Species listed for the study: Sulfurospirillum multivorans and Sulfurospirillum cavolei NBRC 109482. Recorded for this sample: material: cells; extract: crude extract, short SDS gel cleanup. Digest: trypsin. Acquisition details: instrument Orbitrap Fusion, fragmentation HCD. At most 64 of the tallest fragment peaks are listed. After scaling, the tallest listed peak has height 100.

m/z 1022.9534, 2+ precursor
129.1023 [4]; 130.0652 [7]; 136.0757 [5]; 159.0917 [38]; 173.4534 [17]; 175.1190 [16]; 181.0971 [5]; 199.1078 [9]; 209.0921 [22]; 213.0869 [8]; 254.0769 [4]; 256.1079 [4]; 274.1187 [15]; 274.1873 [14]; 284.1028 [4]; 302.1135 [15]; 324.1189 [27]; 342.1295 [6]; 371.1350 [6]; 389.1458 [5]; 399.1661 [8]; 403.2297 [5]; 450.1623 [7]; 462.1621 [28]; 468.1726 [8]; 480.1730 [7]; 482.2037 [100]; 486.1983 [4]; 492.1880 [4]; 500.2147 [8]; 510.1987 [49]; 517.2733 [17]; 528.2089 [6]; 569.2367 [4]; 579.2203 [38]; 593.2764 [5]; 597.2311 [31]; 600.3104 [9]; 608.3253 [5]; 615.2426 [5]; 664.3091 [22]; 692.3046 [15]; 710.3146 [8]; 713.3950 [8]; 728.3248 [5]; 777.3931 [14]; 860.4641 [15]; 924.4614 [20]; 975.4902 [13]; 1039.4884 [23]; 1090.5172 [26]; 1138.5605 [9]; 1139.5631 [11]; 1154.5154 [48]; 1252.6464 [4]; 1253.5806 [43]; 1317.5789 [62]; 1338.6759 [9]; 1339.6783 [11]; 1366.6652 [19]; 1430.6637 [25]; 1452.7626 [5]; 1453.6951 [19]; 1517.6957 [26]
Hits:
  EPDWSLYDDFLM[+15.9949]NEVR 99%
Mods: oxidation on M12; Elemental formula: C91H129N21O31S; Monoisotopic mass: 2043.8884 Da; Explained intensity: 70%; Backbone bonds with an ion: 13 of 15; Protein: Pyruvate-ferredoxin/flavodoxin oxidoreductase (por, A0AA86AQI5); Residues: 1127-1142; Measured neutral mass: 2043.892 Da
Matched peaks:
- imm. Y, 136.0757
- imm. W, 159.0917
- y1, 175.1190
- a2, 199.1078
- b2-H2O, 209.0921
- int PD, 213.0869
- int WS-H2O, 256.1079
- int WS, 274.1187
- y2, 274.1873
- int DW, 302.1135
- b3-H2O, 324.1189
- b3, 342.1295
- int DWS-H2O, 371.1350
- int DWS, 389.1458
- int PDW, 399.1661
- y3, 403.2297
- int PDWS, 486.1983
- a4, 500.2147
- b4-H2O, 510.1987
- y4, 517.2733
- b4, 528.2089
- b5-H2O, 597.2311
- y5-CH4SO, 600.3104
- b5, 615.2426
- y5, 664.3091
- b6-H2O, 710.3146
- y6-CH4SO, 713.3950
- b6, 728.3248
- y6, 777.3931
- y7-CH4SO, 860.4641
- y7, 924.4614
- y8-CH4SO, 975.4902
- y8, 1039.4884
- y9-CH4SO, 1090.5172
- y9, 1154.5154
- y10-CH4SO, 1253.5806
- y10, 1317.5789
- y11-CH4SO, 1366.6652
- y11, 1430.6637
- y12-CH4SO, 1453.6951
- y12, 1517.6957